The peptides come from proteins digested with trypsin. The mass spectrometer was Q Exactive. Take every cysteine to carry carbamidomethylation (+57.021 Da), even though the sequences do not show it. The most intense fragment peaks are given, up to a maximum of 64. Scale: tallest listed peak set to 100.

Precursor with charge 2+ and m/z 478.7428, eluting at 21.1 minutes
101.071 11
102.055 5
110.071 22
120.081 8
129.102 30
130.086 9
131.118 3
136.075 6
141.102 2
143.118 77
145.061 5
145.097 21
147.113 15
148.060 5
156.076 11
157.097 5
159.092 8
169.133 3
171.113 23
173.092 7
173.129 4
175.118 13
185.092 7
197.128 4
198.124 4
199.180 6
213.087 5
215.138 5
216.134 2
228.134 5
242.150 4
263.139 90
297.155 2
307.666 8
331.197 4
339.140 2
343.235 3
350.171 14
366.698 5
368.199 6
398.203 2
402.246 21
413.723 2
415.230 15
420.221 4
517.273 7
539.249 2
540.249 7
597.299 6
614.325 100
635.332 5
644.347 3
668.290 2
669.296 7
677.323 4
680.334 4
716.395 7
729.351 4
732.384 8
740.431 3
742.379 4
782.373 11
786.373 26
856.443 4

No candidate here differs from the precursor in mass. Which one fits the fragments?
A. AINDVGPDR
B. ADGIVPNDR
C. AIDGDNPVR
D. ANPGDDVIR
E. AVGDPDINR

Answer: E (AVGDPDINR). Counting the matched b and y ions gives 2 for A, 2 for B, 2 for C, 3 for D and 10 for E.

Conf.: 0.99
Peak annotations: 129.102 -> internal VG-CO | 143.118 -> a_2 | 157.097 -> internal VG | 171.113 -> b_2 | 175.118 -> y_1 | 185.092 -> internal DP-CO | 213.087 -> internal DP | 228.134 -> b_3 | 307.666 -> y_5^2+ | 402.246 -> y_3 | 517.273 -> y_4 | 597.299 -> y_5-NH3 | 614.325 -> y_5 | 729.351 -> y_6 | 782.373 -> b_8 | 786.373 -> y_7